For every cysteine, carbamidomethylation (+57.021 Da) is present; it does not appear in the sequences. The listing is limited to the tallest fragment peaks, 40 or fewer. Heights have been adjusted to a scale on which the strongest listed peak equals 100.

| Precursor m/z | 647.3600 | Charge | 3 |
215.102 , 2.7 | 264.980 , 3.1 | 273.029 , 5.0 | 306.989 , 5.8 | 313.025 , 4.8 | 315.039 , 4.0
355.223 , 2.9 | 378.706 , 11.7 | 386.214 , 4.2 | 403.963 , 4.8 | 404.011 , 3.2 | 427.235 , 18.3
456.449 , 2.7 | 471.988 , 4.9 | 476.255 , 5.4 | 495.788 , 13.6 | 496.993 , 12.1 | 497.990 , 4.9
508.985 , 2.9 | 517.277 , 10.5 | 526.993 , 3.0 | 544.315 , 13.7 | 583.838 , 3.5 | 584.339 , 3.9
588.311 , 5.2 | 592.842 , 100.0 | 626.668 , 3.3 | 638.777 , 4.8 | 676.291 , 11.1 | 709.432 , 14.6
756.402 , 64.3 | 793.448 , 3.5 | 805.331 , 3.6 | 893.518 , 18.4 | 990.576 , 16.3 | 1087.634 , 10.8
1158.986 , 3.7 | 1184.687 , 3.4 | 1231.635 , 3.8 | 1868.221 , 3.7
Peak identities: 386.214: y3 +PNR | 709.432: y6 +PLI | 355.223: y6 2+ | 893.518: y8 +PS | 990.576: y9 +P | 495.788: y9 2+ | 1087.634: y10 +P | 544.315: y10 2+ | 1184.687: y11 +P | 592.842: y11 2+ | 756.402: b8 | 1231.635: b13 | 583.838: y11-H2O 2+ | 584.339: y11-NH3 2+ | 793.448: y15-H2O 2+ | 517.277: int(PPPPQ)
Putative peptide: APAPPPPQPPPPSPLIPNR
Probability: 90%
Theoretical neutral mass: 1939.0680 Da
Mass error: -5.0 ppm
Cleavages seen: 6 of 18
Species: Homo sapiens
Measured neutral mass: 1939.058 Da
Order not fixed by the main ion series: A1-Q8, P12-S13, P14-I16, P17-R19

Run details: Species: Homo sapiens. Enzymatic digestion was performed using trypsin. Fragmented using HCD.